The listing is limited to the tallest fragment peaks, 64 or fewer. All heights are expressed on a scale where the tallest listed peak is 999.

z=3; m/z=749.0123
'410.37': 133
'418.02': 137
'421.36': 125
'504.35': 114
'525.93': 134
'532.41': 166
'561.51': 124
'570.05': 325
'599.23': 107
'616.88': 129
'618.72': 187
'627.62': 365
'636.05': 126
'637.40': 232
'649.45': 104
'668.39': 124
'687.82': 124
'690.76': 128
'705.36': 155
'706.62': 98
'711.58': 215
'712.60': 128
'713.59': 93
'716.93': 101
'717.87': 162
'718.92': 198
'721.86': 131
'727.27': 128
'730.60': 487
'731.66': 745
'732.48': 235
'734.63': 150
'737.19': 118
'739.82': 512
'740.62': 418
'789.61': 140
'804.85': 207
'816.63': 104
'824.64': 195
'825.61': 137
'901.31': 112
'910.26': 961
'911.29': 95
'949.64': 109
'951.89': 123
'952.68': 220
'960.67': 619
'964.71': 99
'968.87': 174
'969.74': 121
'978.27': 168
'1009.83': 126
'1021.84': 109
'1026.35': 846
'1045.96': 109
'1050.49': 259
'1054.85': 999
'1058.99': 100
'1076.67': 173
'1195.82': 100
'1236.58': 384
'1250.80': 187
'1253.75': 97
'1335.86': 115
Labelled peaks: 705.36 = y6; 949.64 = y8; 1050.49 = y9; 525.93 = y9(2+); 1236.58 = y11; 618.72 = y11(2+); 668.39 = y12(2+); 804.85 = y14(2+); 960.67 = y17(2+); 1026.35 = y18(2+); 1054.85 = y19(2+); 637.40 = b6; 706.62 = b13(2+); 978.27 = b17(2+); 1021.84 = b18(2+); 910.26 = y16(2+) or b8
Candidates:
1. HGMTPIIC[Carbamidomethyl]VGETDEERESGK (prob. 99%)
Modified residues: carbamidomethylation on C8
Chemical formula: C91H149N27O35S2
Precursor error: -0.0 ppm
Explained intensity: 40%
Bond coverage: 12 of 19
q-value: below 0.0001
Taxon: Staphylococcus aureus
Precursor neutral mass: 2244.015 Da
Order taken from the database: T4-I6, I7-C8, G10-E11, E15-E17, G19-K20

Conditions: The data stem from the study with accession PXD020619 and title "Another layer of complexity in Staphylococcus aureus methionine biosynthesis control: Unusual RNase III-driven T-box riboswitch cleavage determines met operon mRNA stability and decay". Origin (species): Staphylococcus aureus subsp. aureus str. Newman. The proteins had been digested by trypsin. Fragmentation was carried out by CID. Low-resolution MS/MS; allow 0.5 m/z on fragment masses.